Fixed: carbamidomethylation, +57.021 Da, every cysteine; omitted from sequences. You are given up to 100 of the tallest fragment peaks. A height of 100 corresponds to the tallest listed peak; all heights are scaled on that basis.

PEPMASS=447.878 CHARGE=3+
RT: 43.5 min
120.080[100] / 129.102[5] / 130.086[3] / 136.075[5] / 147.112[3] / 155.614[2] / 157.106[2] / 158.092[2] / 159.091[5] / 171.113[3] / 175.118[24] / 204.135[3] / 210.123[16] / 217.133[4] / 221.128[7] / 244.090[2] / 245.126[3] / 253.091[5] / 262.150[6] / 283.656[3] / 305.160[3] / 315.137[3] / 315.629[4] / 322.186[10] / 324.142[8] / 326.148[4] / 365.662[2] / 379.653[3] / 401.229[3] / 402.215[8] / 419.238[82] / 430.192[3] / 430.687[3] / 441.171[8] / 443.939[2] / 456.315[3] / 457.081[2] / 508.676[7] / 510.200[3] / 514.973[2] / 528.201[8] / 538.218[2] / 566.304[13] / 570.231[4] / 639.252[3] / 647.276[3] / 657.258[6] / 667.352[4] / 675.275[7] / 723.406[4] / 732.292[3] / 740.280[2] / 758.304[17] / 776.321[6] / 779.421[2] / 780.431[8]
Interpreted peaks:
mz,ion
175.118,y1
322.186,y2
419.238,y3
210.123,y3++
566.304,y4
283.656,y4++
667.352,y5
326.148,b3
441.171,b4
528.201,b5
675.275,b6
776.321,b7
157.106,y1-H2O
158.092,y1-NH3
305.160,y2-NH3
401.229,y3-H2O
402.215,y3-NH3
657.258,b6-H2O
758.304,b7-H2O
379.653,b7-H2O++
647.276,a6
217.133,FP-CO internal
245.126,FP internal
253.091,HD internal
120.080,Imm-F
Plausible peptides:
* STHDSFTFPFR	99%
Elemental formula: C62H84N16O18
Calculated monoisotopic mass: 1340.6149 Da
Matched intensity: 75%
Bond coverage: 8 of 10
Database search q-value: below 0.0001
Taxon: Caenorhabditis elegans

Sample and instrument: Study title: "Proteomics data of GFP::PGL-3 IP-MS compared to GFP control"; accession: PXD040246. Source organism: Caenorhabditis elegans. Sample details: material: embryos; treatment: heat stress (26 °C); extract: GFP-Trap immunoprecipitation. Digestion protease: trypsin. Setup: Orbitrap Exploris 480, HCD.